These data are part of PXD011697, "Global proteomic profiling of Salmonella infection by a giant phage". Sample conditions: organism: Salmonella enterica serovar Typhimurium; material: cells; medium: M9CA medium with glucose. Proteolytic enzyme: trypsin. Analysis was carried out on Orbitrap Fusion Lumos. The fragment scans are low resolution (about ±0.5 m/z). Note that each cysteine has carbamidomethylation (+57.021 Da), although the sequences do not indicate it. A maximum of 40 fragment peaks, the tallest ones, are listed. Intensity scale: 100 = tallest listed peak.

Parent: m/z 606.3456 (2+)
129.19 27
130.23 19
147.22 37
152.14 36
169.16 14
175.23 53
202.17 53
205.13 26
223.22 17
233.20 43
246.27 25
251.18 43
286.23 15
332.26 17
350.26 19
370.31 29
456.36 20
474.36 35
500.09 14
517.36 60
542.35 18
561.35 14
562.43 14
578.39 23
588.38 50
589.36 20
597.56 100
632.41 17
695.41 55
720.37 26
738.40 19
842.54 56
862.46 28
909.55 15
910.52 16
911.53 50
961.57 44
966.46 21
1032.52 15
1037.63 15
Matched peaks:
y1 +R	175.23
y4 +TLQ	517.36
y5 +D	632.41
y7 +PL	842.54
y8++ +R	500.09
b3 +VNR	370.31
b6 +PLD	695.41
b8 +TL	909.55
b9 +Q	1037.63
y2-NH3	286.23
b5-H2O	562.43
prec-H2O++	597.56
Assignment: VNRPLDTLQR
Probability: 0.99
Precursor error: -1.3 ppm
Share of listed intensity explained: 36%
Bonds covered: 6 of 9
Order not fixed by the main ion series: V1-N2, P4-L5, T7-L8